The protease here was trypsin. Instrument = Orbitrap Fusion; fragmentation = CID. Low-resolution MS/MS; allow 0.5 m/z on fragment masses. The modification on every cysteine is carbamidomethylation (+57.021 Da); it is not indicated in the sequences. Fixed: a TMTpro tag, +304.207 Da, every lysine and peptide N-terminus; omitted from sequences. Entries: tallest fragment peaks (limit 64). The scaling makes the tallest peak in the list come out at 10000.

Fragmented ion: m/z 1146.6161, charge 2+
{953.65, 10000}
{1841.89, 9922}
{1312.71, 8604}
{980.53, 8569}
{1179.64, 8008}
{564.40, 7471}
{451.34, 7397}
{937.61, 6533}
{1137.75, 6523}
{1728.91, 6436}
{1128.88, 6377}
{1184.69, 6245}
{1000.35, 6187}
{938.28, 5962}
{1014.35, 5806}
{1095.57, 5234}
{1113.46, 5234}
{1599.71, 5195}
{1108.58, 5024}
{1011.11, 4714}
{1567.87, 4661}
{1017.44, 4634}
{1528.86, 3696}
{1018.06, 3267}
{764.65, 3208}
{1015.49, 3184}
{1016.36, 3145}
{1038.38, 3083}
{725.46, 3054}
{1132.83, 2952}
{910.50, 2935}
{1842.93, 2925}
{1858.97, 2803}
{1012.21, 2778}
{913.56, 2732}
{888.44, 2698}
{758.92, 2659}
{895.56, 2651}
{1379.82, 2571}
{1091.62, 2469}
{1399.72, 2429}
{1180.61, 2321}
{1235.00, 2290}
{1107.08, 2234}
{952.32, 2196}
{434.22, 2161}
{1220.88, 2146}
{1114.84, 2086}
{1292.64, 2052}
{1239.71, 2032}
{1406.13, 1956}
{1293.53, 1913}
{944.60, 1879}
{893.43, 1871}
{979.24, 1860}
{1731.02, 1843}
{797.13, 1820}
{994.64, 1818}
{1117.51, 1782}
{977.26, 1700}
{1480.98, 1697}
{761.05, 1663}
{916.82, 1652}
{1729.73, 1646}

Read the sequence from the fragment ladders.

Neutral precursor mass: 2291.218 Da, from m/z 1146.6161 at charge 2+.

y fragments, read from the C-terminus, starting with one water and one proton (19.018):
y1 451.34: +432.32 = K(+304.21)
y2 564.40: +113.06 = L/I
y4 764.65: +200.25 = a gap (could be A + E, or L/I + S, or T + V, in either order)
y5 893.43: +128.78 = E
y6 980.53: +87.10 = S
y7 1108.58: +128.05 = Q
y8 1179.64: +71.06 = A
y9 1292.64: +113.00 = L/I
y10 1379.82: +87.18 = S
y11 1480.98: +101.16 = T
y12 1567.87: +86.89 = S
y13 1731.02: +163.15 = Y
y14 1858.97: +127.95 = Q
Going from the last y ion to the whole peptide (MH+): 433.25 = E with the terminal +304.21

For the b series, read from the N-terminus and start from a proton (1.007):
b1 434.22: +433.21 = E with the terminal +304.21
b3 725.46: +291.24 = a gap (could be C(+57.02) + M, or Q + Y, in either order)
b5 913.56: +188.10 = a gap (could be G + M, or S + T, in either order)
b6 1000.35: +86.79 = S
b7 1113.46: +113.11 = L/I
b8 1184.69: +71.23 = A
b9 1312.71: +128.02 = Q
b10 1399.72: +87.01 = S
b11 1528.86: +129.14 = E
b12 1599.71: +70.85 = A
b13 1728.91: +129.20 = E
b14 1841.89: +112.98 = L/I
Last b ion to whole peptide (MH+, less water): 432.32 = K(+304.21)

EQYSTSLAQSEAELK, calculated mass 2291.214 Da, is the peptide that was matched. The ladders do not distinguish L from I.

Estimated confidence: near certain
Fragment assignments:
| m/z | ion |
|---|---|
| 434.22 | b1 |
| 451.34 | y1 |
| 564.40 | y2 |
| 725.46 | b3 |
| 764.65 | y4 |
| 893.43 | y5 |
| 895.56 | b5-H2O |
| 913.56 | b5 |
| 980.53 | y6 |
| 1000.35 | b6 |
| 1091.62 | y7-NH3 |
| 1095.57 | b7-H2O |
| 1108.58 | y7 |
| 1113.46 | b7 |
| 1137.75 | precursor-H2O 2+ |
| 1179.64 | y8 |
| 1180.61 | y8 isotope |
| 1184.69 | b8 |
| 1292.64 | y9 |
| 1293.53 | y9 isotope |
| 1312.71 | b9 |
| 1379.82 | y10 |
| 1399.72 | b10 |
| 1480.98 | y11 |
| 1528.86 | b11 |
| 1567.87 | y12 |
| 1599.71 | b12 |
| 1728.91 | b13 |
| 1729.73 | b13 isotope |
| 1731.02 | y13 |
| 1841.89 | b14 |
| 1842.93 | b14 isotope |
| 1858.97 | y14 |